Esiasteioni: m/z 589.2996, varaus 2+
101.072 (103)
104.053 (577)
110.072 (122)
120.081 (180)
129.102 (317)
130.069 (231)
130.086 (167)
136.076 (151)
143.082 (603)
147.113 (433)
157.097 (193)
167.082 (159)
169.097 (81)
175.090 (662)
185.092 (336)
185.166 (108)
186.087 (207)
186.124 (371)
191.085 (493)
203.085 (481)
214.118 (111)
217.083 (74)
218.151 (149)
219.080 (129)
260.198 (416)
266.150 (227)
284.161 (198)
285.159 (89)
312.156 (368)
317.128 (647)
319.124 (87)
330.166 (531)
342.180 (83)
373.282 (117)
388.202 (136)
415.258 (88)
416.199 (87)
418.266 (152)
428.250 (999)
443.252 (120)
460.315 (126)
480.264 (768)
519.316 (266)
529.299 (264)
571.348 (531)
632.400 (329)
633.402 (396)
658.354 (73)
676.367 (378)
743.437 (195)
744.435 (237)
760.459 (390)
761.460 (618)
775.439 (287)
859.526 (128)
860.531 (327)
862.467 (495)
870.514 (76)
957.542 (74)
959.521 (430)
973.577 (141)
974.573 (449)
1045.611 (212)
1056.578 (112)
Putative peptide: SMPSVFTPPSK (secure, 99%)
Modified residues: none
Share of listed intensity explained: 35%
Bond coverage: 7 of 10
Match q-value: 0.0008
From protein: Nucleoporin NUP53 (NUP35, A0A8V0Y885)
Residues: 263-273
Organism: Gallus gallus
Assigned peaks: y1 = 147.113, y4 = 428.250, y5 = 529.299, y6 = 676.367, y7 = 775.439, y8 = 862.467, y9 = 959.521, y9 2+ = 480.264, b2 = 219.080, y1-H2O = 129.102, y1-NH3 = 130.086, y6-H2O = 658.354, a2 = 191.085, internal-PSV-H2O = 266.150, internal-PSV = 284.161, imm(M) = 104.053, imm(F) = 120.081

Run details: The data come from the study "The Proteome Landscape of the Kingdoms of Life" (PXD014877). Conditions of this sample: organism: Gallus gallus; fraction: high-pH fraction 7. Protein digestion was performed with trypsin. MS2 spectra: HCD, acquired on Q Exactive.